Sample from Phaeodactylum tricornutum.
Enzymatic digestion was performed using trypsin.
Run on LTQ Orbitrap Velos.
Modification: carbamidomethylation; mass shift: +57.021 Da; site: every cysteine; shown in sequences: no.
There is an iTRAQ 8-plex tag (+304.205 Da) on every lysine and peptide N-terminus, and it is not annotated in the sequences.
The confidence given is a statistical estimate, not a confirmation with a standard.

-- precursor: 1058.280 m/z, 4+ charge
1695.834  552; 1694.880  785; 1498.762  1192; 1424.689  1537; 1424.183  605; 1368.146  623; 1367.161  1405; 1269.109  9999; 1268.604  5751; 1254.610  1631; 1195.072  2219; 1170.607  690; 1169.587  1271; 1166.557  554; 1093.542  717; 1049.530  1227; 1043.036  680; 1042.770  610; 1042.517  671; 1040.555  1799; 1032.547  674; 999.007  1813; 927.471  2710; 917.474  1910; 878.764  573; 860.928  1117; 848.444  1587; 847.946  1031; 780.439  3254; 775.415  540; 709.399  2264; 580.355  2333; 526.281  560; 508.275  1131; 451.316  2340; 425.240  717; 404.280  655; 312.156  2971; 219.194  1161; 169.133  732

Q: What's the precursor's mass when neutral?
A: It comes to 4229.091 Da, via (m/z − 1.00728) × 4.

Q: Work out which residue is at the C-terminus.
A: Lysine (K)

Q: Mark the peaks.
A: 451.316 [y1], 580.355 [y2], 709.399 [y3], 780.439 [y4], 927.471 [y5], 1040.555 [y6], 1169.587 [y7], 1498.762 [y10], 1694.880 [y12], 847.946 [y12^2], 404.280 [b1], 775.415 [b5], 860.928 [b14^2], 917.474 [b15^2], 999.007 [b16^2], 1049.530 [b17^2], 1166.557 [b19^2], 1195.072 [b20^2], 1268.604 [b21^2], 1424.183 [b24^2], 1424.689 [y22-NH3^2], 312.156 [int PVD], 425.240 [int PVDL], 848.444 [y12^2 isotope], 1269.109 [b21^2 isotope]

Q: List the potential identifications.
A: VGADQIFSGADAHFLYTSM[+15.9949]GFPVDLTELM[+15.9949]AEEK
Match confidence: 99%

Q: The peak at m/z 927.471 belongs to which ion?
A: At m/z 927.471: y5, corresponding to the last 5 residues (MAEEK), charge 1+.

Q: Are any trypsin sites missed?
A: None were missed.

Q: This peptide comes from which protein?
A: Alanine--tRNA ligase (PTTT1_LOCUS14719, A0A8J9T9Q1), residues 212 to 244.